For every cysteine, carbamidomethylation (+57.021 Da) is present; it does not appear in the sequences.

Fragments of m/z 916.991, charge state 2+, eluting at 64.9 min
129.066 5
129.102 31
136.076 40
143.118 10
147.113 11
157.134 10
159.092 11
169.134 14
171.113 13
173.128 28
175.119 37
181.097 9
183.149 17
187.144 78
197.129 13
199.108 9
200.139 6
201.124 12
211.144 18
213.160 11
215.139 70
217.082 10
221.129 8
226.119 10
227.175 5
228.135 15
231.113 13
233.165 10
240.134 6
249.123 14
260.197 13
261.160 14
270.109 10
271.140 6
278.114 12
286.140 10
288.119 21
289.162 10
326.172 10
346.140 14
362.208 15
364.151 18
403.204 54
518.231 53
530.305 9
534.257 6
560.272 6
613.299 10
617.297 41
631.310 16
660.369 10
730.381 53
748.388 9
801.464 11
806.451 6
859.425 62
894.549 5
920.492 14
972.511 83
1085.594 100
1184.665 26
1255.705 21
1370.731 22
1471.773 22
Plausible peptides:
1) TLFTDAVLLELVDNNR - 99%
Mods: none; Explained intensity: 73%; Cleavages seen: 14 of 15; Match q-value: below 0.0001; From protein: Iron transporterer, plasmic binding protein (VSAL_II1074, B6EPW5); Species: Aliivibrio salmonicida; Measured neutral mass: 1831.967 Da; Residues the ladder does not order: T1-L2
Peak assignments:
143.118: int. AV-CO
171.113: int. AV
175.119: y1
187.144: a2
197.129: b2-H2O
213.160: int. VL
215.139: b2
217.082: int. TD
221.129: int. FT-CO
227.175: int. LL
231.113: int. FT-H2O
233.165: int. LF-CO
249.123: int. FT
261.160: int. LF
270.109: int. TDA-H2O
286.140: int. DAV
288.119: int. TDA
289.162: y2
346.140: int. FTD-H2O
362.208: b3
364.151: int. FTD
403.204: y3
518.231: y4
560.272: b5-H2O
617.297: y5
631.310: b6-H2O
730.381: y6
748.388: b7
859.425: y7
972.511: y8
1085.594: y9
1184.665: y10
1255.705: y11
1370.731: y12
1471.773: y13

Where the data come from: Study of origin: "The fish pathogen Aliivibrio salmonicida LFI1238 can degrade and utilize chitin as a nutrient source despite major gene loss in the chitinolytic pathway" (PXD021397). This one is from Aliivibrio salmonicida LFI1238. Sample details: strain: LFI1238; medium: minimal medium with 1% beta-chitin as sole carbon source; time: mid-exponential phase. Cleavage enzyme: trypsin. The peptide ions were fragmented by HCD; the mass spectrometer was Q Exactive.